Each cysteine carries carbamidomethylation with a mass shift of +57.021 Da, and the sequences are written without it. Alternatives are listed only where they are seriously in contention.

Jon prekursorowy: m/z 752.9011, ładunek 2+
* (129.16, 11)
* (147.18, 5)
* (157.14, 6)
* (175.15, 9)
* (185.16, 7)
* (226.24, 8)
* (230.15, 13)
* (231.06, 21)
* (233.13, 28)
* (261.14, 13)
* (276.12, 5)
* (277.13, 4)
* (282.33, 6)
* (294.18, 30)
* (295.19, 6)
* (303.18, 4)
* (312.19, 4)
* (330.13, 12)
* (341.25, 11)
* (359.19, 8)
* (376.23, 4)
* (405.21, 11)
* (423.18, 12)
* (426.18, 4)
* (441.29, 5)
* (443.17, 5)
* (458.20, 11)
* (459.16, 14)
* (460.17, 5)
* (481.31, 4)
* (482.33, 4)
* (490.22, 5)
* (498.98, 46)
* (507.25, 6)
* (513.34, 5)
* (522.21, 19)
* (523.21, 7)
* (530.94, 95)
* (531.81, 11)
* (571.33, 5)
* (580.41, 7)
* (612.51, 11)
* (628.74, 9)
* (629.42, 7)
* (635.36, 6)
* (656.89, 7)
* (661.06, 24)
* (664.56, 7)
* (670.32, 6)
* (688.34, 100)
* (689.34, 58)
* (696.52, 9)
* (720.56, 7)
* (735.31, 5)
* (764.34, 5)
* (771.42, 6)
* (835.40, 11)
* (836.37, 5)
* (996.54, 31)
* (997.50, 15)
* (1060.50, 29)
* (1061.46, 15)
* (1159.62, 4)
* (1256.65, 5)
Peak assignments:
175.15	y(1) +R
303.18	y(2) +K
507.25	y(4) +GM[Oxidation]
635.36	y(5) +K
764.34	y(6) +E
835.40	y(7) +A
482.33	y(8)++ +Q
1060.50	y(9) +P
530.94	y(9)++
612.51	y(10)++ +Y
661.06	y(11)++ +P
696.52	y(12)++ +A
185.16	b(2) +IA
282.33	b(3) +P
670.32	b(6) +YPQ
490.22	y(4)-NH3
836.37	y(7) iso1
1061.46	y(9) iso1
Ranking:
1. IAPYPQAEKGM[Oxidation]KR (0.99)
PTMs: oxidation on M11 | Elemental formula: C66H109N19O19S | Theoretical neutral mass: 1503.7868 Da | Error: +0.6 ppm | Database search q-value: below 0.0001 | Protein: Ecotin (eco, Q8XE46) | Protein's organism: Escherichia coli | Measured neutral mass: 1503.788 Da

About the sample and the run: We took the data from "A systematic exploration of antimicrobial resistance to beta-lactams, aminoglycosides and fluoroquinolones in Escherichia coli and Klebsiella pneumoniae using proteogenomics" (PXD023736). The sample was obtained from Escherichia coli. Conditions of this sample: material: cell pellet; medium: Mueller-Hinton II broth; time: overnight culture. The peptides come from proteins digested with trypsin. Run on Orbitrap Fusion Lumos, fragmented with HCD. Fragment masses are of low resolution, good to about 0.5 m/z.